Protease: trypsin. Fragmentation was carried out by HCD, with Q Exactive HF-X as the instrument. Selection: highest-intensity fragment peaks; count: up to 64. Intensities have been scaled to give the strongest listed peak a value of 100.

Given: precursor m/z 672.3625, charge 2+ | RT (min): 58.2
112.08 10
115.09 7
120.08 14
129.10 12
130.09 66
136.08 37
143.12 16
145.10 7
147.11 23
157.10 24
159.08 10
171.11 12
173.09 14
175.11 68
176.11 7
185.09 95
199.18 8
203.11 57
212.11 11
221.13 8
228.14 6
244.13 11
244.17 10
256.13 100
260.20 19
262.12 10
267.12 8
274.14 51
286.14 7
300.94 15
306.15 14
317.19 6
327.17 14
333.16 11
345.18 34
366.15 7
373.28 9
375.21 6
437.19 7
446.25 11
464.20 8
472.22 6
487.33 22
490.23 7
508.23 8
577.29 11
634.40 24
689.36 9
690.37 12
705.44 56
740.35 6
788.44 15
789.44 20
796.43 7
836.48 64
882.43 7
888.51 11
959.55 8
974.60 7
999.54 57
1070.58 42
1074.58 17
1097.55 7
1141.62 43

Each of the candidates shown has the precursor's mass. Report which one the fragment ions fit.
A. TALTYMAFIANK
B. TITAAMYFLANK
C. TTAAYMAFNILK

Best fit: C
Matched b and y ions by option: 2 for A, 1 for B and 13 for C.

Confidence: confident
Peak labels:
120.08 → imm F
129.10 → y1-H2O
130.09 → y1-NH3
136.08 → imm Y
145.10 → int. TA-CO
147.11 → y1
173.09 → int. TA
175.11 → a2
185.09 → b2-H2O
203.11 → b2
228.14 → int. NI
244.13 → int. TAA
256.13 → b3-H2O
260.20 → y2
262.12 → int. FN
274.14 → b3
306.15 → int. AAY
317.19 → a4
327.17 → b4-H2O
333.16 → int. AFN
345.18 → b4
366.15 → int. AYM
373.28 → y3
375.21 → int. FNI
437.19 → int. AAYM
446.25 → int. AFNI
464.20 → int. MAFN
487.33 → y4
490.23 → b5-H2O
634.40 → y5
705.44 → y6
836.48 → y7
999.54 → y8
1070.58 → y9
1141.62 → y10